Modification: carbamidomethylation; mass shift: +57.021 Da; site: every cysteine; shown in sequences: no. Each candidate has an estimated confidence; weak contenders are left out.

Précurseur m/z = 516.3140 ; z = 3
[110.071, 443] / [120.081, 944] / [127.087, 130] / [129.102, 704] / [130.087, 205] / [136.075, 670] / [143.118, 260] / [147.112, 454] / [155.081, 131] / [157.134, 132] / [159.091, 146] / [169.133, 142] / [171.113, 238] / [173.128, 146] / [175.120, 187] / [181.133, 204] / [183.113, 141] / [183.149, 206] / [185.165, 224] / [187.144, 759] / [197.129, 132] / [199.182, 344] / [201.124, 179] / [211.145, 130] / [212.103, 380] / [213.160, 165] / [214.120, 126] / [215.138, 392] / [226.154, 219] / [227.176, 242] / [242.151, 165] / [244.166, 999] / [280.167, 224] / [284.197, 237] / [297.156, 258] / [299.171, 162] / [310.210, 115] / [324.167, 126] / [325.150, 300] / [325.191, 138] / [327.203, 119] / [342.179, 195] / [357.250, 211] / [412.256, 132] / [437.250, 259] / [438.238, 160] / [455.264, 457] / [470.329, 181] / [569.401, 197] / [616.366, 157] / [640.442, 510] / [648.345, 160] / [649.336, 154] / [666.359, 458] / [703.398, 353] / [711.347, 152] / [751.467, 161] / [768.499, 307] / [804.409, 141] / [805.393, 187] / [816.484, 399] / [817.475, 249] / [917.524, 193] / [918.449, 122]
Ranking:
- QGGVLPNIQAVLLPK (prob. 99%)
Theoretical neutral mass: 1545.9243 Da
Share of listed intensity explained: 43%
Backbone bonds with an ion: 10 of 14
Precursor neutral mass: 1545.920 Da
Matched peaks:
[110.071, 443] (?) / [120.081, 944] (?) / [127.087, 130] (?) / [129.102, 704] (y1-18) / [130.087, 205] (y1-17) / [136.075, 670] (?) / [143.118, 260] (?) / [147.112, 454] (y1) / [155.081, 131] (?) / [157.134, 132] (?) / [159.091, 146] (?) / [169.133, 142] (?) / [171.113, 238] (?) / [173.128, 146] (?) / [175.120, 187] (?) / [181.133, 204] (?) / [183.113, 141] (?) / [183.149, 206] (?) / [185.165, 224] (?) / [187.144, 759] (?) / [197.129, 132] (?) / [199.182, 344] (?) / [201.124, 179] (?) / [211.145, 130] (?) / [212.103, 380] (?) / [213.160, 165] (?) / [214.120, 126] (int. GGV) / [215.138, 392] (?) / [226.154, 219] (y2-18) / [227.176, 242] (?) / [242.151, 165] (?) / [244.166, 999] (y2) / [280.167, 224] (?) / [284.197, 237] (int. AVL) / [297.156, 258] (?) / [299.171, 162] (int. QAV) / [310.210, 115] (int. VLP) / [324.167, 126] (b4-18) / [325.150, 300] (b4-17) / [325.191, 138] (?) / [327.203, 119] (int. GGVL) / [342.179, 195] (b4) / [357.250, 211] (y3) / [412.256, 132] (int. IQAV) / [437.250, 259] (b5-18) / [438.238, 160] (b5-17) / [455.264, 457] (b5) / [470.329, 181] (y4) / [569.401, 197] (y5) / [616.366, 157] (?) / [640.442, 510] (y6) / [648.345, 160] (b7-18) / [649.336, 154] (b7-17) / [666.359, 458] (b7) / [703.398, 353] (?) / [711.347, 152] (?) / [751.467, 161] (y7-17) / [768.499, 307] (y7) / [804.409, 141] (?) / [805.393, 187] (?) / [816.484, 399] (?) / [817.475, 249] (?) / [917.524, 193] (?) / [918.449, 122] (?)

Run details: The study covers Homo sapiens and Mus musculus. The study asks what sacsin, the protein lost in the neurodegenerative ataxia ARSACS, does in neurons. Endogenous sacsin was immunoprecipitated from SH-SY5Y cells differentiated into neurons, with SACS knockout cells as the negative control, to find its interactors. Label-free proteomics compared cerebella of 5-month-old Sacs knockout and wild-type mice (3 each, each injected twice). Sample details: strain: C57BL/6; material: cerebellum; genotype: Sacs knockout; extract: whole tissue lysate (8 M urea); method: Orbitrap Exploris 480. Proteolysis was carried out with trypsin. The fragments were produced by HCD.